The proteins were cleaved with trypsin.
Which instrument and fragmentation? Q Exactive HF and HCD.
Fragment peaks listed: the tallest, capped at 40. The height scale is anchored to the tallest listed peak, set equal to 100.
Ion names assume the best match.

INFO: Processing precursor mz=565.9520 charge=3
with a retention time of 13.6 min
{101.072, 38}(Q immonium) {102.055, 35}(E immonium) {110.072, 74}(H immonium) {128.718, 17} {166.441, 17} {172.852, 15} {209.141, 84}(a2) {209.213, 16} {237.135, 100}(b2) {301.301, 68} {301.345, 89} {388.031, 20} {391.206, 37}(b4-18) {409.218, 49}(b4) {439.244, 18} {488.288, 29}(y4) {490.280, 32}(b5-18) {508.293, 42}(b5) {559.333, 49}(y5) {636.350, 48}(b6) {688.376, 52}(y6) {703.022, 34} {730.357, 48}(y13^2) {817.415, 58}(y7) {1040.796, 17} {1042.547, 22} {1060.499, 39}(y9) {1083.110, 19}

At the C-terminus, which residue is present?
Lysine [K].

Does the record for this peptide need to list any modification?
No, there is none to report.

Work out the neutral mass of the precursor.
1694.834 Da, the result of (m/z minus 1.00728) times 3.

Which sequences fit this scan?
HVATVQNEEEAQRGK
Posterior probability: 0.99

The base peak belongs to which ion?
The ion b2 accounts for m/z 237.135: the first 2 residues (HV), charge 1+.

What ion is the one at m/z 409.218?
It is b4 at m/z 409.218: the first 4 residues (HVAT), charge 1+.

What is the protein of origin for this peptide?
Uncharacterized protein C1orf21 homolog (Q8K207), residues 8 to 22 (not unique: other genes encoding it, 1).

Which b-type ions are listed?
b2, b4, b5 and b6.